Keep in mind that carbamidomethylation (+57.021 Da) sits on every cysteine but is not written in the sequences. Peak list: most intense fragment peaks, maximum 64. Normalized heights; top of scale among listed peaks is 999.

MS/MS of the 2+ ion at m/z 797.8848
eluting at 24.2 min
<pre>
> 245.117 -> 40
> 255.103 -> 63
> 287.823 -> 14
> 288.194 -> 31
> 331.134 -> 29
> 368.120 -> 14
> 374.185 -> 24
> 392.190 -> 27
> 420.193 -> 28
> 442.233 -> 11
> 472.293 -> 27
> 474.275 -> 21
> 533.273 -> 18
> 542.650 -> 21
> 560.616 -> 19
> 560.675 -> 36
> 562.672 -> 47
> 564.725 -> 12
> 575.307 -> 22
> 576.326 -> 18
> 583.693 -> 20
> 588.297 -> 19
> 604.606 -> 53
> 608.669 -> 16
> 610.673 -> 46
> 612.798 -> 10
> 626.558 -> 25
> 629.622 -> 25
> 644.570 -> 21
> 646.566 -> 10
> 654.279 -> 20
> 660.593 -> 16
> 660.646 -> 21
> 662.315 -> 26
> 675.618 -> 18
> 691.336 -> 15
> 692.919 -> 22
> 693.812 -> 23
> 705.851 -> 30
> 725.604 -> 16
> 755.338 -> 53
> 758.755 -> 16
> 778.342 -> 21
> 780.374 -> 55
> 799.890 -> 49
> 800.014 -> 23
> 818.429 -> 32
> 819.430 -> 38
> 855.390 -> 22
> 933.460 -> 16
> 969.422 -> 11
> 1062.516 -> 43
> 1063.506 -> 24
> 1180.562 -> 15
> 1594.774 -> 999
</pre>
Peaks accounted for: y4 (474.28) | y5 +T (575.31) | y7 +KD (818.43) | y8 +D (933.46) | y9 +E (1062.52) | y10++ +I (588.30) | b4 (420.19) | b5 +I (533.27) | b6 +E (662.32) | b12++ (654.28) | a4 (392.19) | prec (1594.77)
Top hit: ANSFIEDKDTGELR [probable]
Modified residues: none
Calculated monoisotopic mass: 1593.7635 Da
Error: -5.3 ppm
Cleavages seen: 7 of 13
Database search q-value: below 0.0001
Termini: one end was not made by the enzyme
Residues the ladder does not order: A1-F4, K8-D9, G11-E12, L13-R14

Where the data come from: The origin of the sample is Caulobacter vibrioides NA1000. Sample details: strain: NA1000; medium: PYE. The proteins underwent trypsin digestion. Spectrometer: timsTOF Pro.